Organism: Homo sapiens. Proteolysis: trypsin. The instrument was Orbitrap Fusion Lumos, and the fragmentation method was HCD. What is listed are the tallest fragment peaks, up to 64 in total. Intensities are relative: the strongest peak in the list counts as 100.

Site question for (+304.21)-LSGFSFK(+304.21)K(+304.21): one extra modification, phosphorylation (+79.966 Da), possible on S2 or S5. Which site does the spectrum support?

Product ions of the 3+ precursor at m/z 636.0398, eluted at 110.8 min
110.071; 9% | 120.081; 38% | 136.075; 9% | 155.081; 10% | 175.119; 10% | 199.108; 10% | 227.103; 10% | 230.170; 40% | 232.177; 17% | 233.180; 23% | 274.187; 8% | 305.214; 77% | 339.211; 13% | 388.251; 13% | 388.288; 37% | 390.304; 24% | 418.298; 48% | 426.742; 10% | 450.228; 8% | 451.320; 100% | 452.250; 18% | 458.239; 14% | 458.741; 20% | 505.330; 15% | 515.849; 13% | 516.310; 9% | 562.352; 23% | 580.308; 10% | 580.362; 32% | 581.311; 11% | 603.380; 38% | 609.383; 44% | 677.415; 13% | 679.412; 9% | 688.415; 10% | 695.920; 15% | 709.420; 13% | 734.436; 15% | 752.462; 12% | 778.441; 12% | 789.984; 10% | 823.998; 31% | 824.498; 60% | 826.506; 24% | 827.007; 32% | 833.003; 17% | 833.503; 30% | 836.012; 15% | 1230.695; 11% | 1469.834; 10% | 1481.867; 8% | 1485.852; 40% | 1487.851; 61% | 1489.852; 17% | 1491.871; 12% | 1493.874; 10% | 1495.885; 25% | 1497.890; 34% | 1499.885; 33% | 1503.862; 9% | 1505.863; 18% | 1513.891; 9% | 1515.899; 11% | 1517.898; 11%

S5 accounts for b2 at 505.330, b3 at 562.352 and b4 at 709.420, which S2 cannot do. The position is S5, as in (+304.21)-LSGFS(+79.97)FK(+304.21)K(+304.21).

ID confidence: high
Peak annotations:
* 451.320 = y1
* 305.214 = intact tag
* 418.298 = b1
* 120.081 = imm(F)
* 603.380 = prec-H3PO4³⁺
* 390.304 = a1
* 562.352 = b3
* 695.920 = y7-H3PO4²⁺
* 505.330 = b2
* 709.420 = b4
* 515.849 = y3²⁺
* 778.441 = b5-H3PO4
* 679.412 = b7-H3PO4²⁺